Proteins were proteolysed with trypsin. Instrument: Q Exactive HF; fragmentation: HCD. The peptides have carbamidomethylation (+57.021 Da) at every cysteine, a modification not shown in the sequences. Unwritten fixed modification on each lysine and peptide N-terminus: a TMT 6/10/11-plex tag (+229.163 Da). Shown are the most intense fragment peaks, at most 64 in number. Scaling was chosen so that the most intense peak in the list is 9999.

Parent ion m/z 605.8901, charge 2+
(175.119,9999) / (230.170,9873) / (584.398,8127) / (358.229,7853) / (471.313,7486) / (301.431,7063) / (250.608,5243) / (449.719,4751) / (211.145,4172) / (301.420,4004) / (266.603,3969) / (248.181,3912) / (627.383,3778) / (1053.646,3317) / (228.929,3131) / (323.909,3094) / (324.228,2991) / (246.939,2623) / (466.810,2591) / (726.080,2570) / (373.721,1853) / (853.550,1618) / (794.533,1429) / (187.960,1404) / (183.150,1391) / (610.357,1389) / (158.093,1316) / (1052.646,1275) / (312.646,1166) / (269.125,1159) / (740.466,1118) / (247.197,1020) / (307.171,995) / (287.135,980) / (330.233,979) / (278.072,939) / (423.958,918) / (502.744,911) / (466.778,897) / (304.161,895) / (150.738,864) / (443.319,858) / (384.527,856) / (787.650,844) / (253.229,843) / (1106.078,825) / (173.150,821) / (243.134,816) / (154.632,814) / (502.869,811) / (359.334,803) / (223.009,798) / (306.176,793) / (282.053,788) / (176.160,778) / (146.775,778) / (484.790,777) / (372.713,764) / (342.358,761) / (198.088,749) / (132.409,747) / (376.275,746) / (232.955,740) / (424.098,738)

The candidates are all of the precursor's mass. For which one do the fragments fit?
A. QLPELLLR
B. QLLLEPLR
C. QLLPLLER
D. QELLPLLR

QLLPLLER, option C.

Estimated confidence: near certain, 99%
Peak labels: 158.093 [y1-NH3+] | 175.119 [y1+] | 230.170 [whole tag] | 287.135 [y2-NH3+] | 304.161 [y2+] | 324.228 [int LLP] | 330.233 [a1+] | 358.229 [b1+] | 443.319 [a2+] | 471.313 [b2+] | 584.398 [b3+] | 610.357 [y5-NH3+] | 627.383 [y5+] | 740.466 [y6+] | 794.533 [b5+] | 853.550 [y7+]